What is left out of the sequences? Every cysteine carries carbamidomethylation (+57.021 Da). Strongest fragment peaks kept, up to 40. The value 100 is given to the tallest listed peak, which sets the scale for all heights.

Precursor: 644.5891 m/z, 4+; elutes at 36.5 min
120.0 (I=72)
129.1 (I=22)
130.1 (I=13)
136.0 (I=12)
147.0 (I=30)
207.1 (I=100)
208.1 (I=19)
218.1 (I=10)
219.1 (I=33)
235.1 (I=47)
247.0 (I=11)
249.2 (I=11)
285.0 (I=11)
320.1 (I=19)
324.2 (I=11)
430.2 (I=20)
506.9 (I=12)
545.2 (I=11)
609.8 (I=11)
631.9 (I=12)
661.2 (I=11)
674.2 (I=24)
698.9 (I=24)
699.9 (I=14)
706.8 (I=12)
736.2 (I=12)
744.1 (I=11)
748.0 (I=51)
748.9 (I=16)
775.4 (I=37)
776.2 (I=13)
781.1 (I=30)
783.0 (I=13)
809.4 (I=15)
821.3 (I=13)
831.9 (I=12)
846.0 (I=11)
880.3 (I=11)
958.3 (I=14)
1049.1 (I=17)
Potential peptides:
- SFVFGDFLLHVQNIHFEN[Deamidated]GLLK [almost certain]
Elemental formula: C123H179N29O32
Theoretical neutral mass: 2574.3271 Da
Mass error: +0.1 ppm
Intensity explained: 59%
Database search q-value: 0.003
Protein: LD35215p (Dmel\CG2129, Q9W3J4)
Residues: 40-61
Measured neutral mass: 2574.327 Da
Order not shown by the fragments: S1-F2, F4-L8, Q12-I14, G19-L21
Marked peaks: 207.1 a(2), 120.0 Imm-F, 748.0 y(19)(3+), 235.1 b(2), 775.4 y(13)(2+), 147.0 y(1), 781.1 y(20)(3+), 674.2 y(6), 430.2 y(4), 809.4 b(14)(2+), 958.3 y(8), 821.3 y(7), 831.9 y(14)(2+), 706.8 y(12)(2+), 631.9 b(11)(2+), 545.2 y(5)

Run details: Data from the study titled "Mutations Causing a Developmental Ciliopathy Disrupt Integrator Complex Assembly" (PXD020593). The study covers Drosophila melanogaster and Homo sapiens. The sample: strain: S2. Protease: trypsin. For these measurements the instrument was Orbitrap Fusion. Fragment m/z values are accurate only to about 0.5.